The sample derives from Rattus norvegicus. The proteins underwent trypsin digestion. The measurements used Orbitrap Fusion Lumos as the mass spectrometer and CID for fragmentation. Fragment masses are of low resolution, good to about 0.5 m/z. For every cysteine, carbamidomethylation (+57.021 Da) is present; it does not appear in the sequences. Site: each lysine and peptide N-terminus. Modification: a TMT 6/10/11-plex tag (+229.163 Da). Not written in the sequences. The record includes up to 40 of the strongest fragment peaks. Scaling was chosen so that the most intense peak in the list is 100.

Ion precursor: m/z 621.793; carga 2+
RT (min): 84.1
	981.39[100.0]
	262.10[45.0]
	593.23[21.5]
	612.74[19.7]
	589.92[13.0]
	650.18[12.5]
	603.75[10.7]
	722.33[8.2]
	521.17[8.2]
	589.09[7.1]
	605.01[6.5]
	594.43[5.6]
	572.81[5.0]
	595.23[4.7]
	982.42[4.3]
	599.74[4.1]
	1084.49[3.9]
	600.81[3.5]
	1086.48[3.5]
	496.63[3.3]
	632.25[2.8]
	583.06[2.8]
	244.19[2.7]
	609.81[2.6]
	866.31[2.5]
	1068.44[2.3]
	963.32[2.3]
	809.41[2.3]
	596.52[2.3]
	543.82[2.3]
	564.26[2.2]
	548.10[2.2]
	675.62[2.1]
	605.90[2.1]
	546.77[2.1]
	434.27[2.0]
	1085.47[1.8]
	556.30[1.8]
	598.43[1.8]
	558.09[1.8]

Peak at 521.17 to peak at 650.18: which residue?
Observed difference: 129.01. Matching residue: glutamate (E). Residue mass: 129.04.

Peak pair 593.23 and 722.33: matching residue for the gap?
The gap is 129.10, which matches glutamate (E), residue mass 129.04.

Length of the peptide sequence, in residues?
Residues: 9.

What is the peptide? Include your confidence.
FTDESGDSR, almost certain

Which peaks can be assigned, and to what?
262.10 y2 | 521.17 y5 | 650.18 y6 | 593.23 b3 | 722.33 b4 | 809.41 b5 | 981.39 b7 | 1068.44 b8 | 632.25 y6-18 | 963.32 b7-18 | 612.74 p-18(2+) | 982.42 b7+i

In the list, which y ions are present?
y2, y5 and y6.

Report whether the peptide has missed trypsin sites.
None.

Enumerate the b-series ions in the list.
b3, b4, b5, b7 and b8.

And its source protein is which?
Complement C1r subcomponent (C1r, B5DEH7), residues 288 to 296 (other genes whose proteins hold it: 1).